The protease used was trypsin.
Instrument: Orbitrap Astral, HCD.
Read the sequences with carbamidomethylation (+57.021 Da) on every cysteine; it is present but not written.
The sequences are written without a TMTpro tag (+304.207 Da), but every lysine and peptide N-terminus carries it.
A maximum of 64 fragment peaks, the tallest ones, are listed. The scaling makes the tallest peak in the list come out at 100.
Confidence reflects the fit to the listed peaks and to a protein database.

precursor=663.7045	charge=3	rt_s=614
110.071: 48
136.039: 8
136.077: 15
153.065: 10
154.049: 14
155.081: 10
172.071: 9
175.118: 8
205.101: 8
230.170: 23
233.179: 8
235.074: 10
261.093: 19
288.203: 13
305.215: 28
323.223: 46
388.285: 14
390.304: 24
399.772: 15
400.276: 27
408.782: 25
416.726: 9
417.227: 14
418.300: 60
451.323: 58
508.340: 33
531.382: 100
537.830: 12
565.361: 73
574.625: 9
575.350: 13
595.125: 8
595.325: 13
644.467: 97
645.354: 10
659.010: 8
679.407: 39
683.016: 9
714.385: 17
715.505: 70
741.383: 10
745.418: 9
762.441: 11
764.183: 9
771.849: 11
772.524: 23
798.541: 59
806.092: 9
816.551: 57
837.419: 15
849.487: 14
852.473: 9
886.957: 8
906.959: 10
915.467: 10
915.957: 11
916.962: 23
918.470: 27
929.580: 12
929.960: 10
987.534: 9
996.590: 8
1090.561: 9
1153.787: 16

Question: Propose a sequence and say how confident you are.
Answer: {"LLLATMESM(ox)NGGK": "90%", "LLLATM(ox)ESMNGGK": "5%"}
The site of the modification is ambiguous.

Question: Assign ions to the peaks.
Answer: 172.071 internal NG, 235.074 internal SM(ox), 305.215 tag ion, 390.304 a(1), 418.300 b(1), 451.323 y(1), 508.340 y(2), 531.382 b(2), 565.361 y(3), 644.467 b(3), 679.407 y(4), 715.505 b(4), 762.441 y(5)-CH4SO, 798.541 b(5)-H2O, 816.551 b(5), 929.580 b(6)-H2O

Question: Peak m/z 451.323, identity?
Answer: mz=451.323; ion=y(1); description=the last residue (K), charge 1+

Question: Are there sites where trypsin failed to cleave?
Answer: No missed cleavages.

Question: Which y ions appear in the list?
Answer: y1, y2, y3 and y4.

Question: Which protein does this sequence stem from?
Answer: Aldehyde dehydrogenase 1A1 (ALDH1A1, P00352), residues 101 to 113.